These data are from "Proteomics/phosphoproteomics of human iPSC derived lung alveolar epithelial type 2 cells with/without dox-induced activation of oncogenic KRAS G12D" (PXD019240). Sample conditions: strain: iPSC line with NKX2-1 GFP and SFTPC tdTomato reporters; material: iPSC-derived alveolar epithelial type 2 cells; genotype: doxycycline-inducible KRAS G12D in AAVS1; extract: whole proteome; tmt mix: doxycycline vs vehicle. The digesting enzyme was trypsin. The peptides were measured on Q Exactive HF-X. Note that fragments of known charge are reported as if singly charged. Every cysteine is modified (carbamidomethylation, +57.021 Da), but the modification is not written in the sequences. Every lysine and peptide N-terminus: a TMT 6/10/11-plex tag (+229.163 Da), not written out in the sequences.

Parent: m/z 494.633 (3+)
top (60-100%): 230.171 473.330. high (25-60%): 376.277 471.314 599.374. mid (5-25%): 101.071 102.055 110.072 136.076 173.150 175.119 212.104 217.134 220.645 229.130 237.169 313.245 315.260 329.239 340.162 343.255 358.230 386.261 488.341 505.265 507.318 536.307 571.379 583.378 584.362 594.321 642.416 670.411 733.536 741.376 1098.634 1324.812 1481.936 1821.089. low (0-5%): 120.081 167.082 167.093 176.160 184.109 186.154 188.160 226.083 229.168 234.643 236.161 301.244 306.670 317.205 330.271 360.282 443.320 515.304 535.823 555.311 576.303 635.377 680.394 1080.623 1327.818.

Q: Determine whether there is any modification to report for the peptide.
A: Modifications to report: none.

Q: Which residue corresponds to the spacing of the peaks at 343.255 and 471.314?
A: Measured gap 128.059 versus residue mass 128.059: a match to glutamine (Q).

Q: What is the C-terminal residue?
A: It is lysine (K).

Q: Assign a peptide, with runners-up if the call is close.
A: LQQAPNQPK
Confidence in the match: firm
Other possibilities: none close

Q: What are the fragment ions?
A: 230.171 cleaved tag, 473.330 y(2), 376.277 y(1), 599.374 b(3), 471.314 b(2), 670.411 b(4), 343.255 b(1), 571.379 a(3), 101.071 imm Q, 642.416 a(4), 584.362 y(3)-NH3, 237.169 y(2)(2+), 340.162 int. PNQ, 583.378 y(3)-H2O, 315.260 a(1), 443.320 a(2)

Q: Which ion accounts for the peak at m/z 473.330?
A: m/z 473.330 represents y(2), namely the last 2 residues (PK), charge 1+.

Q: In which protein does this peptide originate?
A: BRCA2-interacting transcriptional repressor EMSY (EMSY, Q7Z589), residues 1058 to 1066.

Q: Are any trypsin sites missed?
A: None.